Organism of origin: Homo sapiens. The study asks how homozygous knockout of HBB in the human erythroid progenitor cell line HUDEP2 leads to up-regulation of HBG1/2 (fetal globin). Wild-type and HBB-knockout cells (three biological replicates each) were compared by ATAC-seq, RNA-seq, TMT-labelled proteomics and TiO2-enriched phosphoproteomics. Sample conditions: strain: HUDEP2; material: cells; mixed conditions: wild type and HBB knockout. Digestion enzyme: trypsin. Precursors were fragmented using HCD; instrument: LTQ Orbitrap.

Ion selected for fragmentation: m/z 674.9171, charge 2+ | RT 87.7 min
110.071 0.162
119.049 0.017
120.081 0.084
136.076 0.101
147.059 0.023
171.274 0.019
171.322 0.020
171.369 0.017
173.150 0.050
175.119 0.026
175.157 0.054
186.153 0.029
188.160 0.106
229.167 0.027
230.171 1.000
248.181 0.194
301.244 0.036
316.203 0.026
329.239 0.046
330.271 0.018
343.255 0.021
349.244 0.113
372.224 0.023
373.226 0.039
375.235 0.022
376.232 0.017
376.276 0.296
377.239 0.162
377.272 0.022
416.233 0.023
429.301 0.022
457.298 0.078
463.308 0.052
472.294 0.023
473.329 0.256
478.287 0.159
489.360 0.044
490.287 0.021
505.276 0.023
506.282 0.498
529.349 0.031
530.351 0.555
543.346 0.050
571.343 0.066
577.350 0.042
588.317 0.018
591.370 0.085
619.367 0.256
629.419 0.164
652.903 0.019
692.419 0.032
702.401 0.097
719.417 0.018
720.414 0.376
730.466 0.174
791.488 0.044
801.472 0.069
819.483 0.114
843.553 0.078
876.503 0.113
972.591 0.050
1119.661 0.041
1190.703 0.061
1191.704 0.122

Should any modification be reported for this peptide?
Yes (a TMT 6/10/11-plex tag on the N-terminus and a TMT 6/10/11-plex tag on K8).

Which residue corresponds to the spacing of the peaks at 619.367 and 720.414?
The residue matching the gap of 101.047 is threonine (T), residue mass 101.048.

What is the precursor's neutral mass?
The value is 1347.820 Da, the product of (m/z − 1.00728) and 2.

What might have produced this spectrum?
(+229.16)-FEITVGPK(+229.16) (confident)

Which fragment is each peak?
F immonium 120.081
intact tag 230.171
a1 349.244
y1 376.276
b1 377.239
y2 473.329
a2 478.287
b2 506.282
y3 530.351
a3 591.370
b3 619.367
y4 629.419
a4 692.419
b4-18 702.401
b4 720.414
y5 730.466
a5 791.488
b5-18 801.472
b5 819.483
y6 843.553
b6 876.503
y7 972.591

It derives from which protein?
AP-3 complex subunit mu-2 (AP3M2, P53677), residues 291 to 298.

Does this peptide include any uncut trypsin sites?
Missed sites: 0.

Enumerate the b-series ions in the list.
b1, b2, b3, b4, b5 and b6.